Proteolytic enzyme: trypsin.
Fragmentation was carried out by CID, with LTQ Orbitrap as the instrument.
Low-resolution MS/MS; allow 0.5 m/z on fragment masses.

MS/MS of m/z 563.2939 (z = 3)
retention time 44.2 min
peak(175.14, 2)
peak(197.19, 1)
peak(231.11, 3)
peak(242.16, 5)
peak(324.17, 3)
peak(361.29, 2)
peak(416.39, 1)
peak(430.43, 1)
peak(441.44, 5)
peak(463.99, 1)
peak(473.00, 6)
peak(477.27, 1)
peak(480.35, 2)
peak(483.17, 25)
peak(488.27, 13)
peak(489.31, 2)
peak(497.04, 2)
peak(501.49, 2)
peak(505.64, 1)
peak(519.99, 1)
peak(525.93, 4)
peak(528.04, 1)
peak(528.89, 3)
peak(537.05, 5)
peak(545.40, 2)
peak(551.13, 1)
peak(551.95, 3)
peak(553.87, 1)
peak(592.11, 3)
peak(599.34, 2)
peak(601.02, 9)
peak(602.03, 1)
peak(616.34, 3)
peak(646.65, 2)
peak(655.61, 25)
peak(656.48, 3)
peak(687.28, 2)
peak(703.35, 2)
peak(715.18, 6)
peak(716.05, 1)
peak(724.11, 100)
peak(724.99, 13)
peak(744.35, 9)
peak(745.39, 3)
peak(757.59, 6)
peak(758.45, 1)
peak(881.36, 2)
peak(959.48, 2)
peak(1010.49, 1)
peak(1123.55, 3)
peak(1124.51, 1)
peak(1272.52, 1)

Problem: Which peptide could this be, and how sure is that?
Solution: IKHWIEHGAQPTDR
Match probability: 0.99

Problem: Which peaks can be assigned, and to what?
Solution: {"y4": 488.27, "y5": 616.34, "y6": 687.28, "y7": 744.35, "y8": 881.36, "y8^2": 441.44, "y9": 1010.49, "y10": 1123.55, "y11^2": 655.61, "y12^2": 724.11, "y12^3": 483.17, "y13^3": 525.93, "b2": 242.16, "b7^2": 473.00, "b9^2": 537.05, "b10^2": 601.02, "b13^2": 757.59, "b3-H2O": 361.29, "y4 M+1": 489.31, "y7 M+1": 745.39, "y10 M+1": 1124.51}

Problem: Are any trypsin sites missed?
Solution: Number missed: 1, directly after K2.

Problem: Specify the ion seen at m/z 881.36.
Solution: You are looking at y8 at m/z 881.36, which corresponds to the last 8 residues (HGAQPTDR), charge 1+.